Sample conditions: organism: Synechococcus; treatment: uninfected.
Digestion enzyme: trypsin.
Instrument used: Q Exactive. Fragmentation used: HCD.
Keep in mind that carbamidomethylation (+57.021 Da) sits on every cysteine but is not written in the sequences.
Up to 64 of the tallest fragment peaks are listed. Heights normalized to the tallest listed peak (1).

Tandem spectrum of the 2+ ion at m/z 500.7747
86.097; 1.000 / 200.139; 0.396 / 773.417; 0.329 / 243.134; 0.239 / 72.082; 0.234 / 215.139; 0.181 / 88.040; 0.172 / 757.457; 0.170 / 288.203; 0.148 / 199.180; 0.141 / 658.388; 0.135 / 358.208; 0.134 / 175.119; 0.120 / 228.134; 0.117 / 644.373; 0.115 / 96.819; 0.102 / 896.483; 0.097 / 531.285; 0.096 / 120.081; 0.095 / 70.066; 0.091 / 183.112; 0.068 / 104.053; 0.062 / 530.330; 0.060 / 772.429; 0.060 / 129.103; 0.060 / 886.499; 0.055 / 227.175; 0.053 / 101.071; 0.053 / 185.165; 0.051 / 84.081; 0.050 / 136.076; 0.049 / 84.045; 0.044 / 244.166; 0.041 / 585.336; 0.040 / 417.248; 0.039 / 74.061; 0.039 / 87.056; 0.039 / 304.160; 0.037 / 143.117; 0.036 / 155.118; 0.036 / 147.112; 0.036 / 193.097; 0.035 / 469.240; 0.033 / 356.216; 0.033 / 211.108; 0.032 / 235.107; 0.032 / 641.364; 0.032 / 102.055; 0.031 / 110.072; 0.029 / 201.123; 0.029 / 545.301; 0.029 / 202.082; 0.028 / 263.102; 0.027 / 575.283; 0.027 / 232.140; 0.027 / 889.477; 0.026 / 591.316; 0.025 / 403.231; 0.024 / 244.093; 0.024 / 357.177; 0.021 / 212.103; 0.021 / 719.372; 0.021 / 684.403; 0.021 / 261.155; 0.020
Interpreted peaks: 175.119 y1 +R, 304.160 y2 +E, 417.248 y3 +L, 530.330 y4 +L, 658.388 y5 +Q, 773.417 y6 +D, 886.499 y7 +L, 228.134 b2 +NL, 641.364 y5-NH3, 211.108 b2-NH3, 87.056 a1, 200.139 a2, 199.180 internal LL-CO, 215.139 internal LE-CO, 227.175 internal LL, 243.134 internal LE, 244.093 internal DQ, 356.216 internal LLE, 357.177 internal LDQ, 84.045 immonium E-H2O, 86.097 immonium L/I, 88.040 immonium D, 101.071 immonium Q, 102.055 immonium E
Potential peptides:
- NLDQLLER, 99%
Molecular formula: C42H73N13O15
Intensity explained: 59%
Cleavages seen: 7 of 7
Order not fixed by the main ion series: none